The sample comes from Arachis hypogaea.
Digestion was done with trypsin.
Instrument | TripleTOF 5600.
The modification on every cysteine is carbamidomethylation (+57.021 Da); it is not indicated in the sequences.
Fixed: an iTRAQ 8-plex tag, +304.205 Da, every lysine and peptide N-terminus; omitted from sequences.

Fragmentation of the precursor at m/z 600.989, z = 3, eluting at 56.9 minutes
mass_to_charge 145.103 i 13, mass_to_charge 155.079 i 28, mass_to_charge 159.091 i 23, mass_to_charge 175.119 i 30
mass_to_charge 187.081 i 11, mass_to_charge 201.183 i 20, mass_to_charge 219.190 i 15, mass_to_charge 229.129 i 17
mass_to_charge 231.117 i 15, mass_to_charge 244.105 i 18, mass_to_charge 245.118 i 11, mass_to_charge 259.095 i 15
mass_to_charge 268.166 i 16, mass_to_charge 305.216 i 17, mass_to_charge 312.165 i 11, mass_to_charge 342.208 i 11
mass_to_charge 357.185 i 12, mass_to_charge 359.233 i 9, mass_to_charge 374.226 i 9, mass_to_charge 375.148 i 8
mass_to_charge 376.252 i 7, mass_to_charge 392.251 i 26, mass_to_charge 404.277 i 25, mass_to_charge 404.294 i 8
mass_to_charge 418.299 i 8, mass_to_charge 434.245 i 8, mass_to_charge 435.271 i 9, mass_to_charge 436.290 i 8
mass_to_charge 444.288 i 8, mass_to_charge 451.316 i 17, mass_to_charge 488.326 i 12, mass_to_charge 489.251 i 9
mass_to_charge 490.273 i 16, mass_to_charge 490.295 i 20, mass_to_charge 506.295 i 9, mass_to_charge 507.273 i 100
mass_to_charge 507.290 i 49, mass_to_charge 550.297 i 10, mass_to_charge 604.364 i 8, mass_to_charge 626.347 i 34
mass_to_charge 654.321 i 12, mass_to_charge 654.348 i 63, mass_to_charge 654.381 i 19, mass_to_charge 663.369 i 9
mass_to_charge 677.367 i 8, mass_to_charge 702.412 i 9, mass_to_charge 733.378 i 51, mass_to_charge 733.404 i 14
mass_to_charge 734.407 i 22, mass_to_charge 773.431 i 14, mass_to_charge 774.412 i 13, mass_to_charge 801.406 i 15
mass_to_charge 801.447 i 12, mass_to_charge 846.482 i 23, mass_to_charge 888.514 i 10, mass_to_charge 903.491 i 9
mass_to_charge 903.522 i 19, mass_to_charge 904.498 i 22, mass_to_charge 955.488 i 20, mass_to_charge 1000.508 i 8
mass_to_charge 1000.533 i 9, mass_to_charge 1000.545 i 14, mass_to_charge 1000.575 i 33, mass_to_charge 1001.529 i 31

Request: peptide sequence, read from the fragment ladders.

Given a precursor m/z of 600.989 and a charge of 3+, the neutral mass equals 1799.945 Da.

The y series goes from the C-terminus, and its starting value is water plus a proton (19.018):
y1 175.119: +156.101 = R
y3 359.233: +184.114 = tentatively A + L/I, order unknown
y4 490.273: +131.040 = M
y6 733.378: +243.105 = tentatively D + Q, or E + N, or G + W, order unknown
y8 903.491: +170.113 = tentatively A + V, or G + L/I, order unknown
y9 1000.545: +97.054 = P
Delta mass, final y ion to intact peptide (MH+): 800.41 = a gap (residues unknown)

b series, N-terminal end first, starting from the mass of a proton (1.007):
b1 392.251: +391.244 = S with the terminal +304.21
b2 507.273: +115.022 = D
b3 654.348: +147.075 = F
b4 801.406: +147.058 = F
b6 955.488: +154.082 = tentatively G + P, order unknown

b 955.488 plus y 903.491 differs from the neutral mass plus two protons by 57.02 = G
b 955.488 plus y 733.378 differs from the neutral mass plus two protons by 113.09 = L/I

That gives SDFFPGL{243.105}M{184.114}R; these steps do not settle the rest. Read L as L or I.

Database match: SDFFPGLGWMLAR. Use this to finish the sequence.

- GW: calculated 243.101, observed 243.105
- LA: calculated 184.121, observed 184.114
The peptide's calculated mass is 1799.934 Da.

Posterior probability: 0.99
Assignments: 159.091 (imm(W)) | 175.119 (y1) | 229.129 (y2-17) | 268.166 (internal PGL) | 305.216 (cleaved tag) | 342.208 (y3-17) | 359.233 (y3) | 375.148 (internal GWM) | 392.251 (b1) | 490.273 (y4) | 507.273 (b2) | 626.347 (a3) | 654.348 (b3) | 733.378 (y6) | 801.406 (b4) | 846.482 (y7) | 903.491 (y8) | 955.488 (b6) | 1000.545 (y9)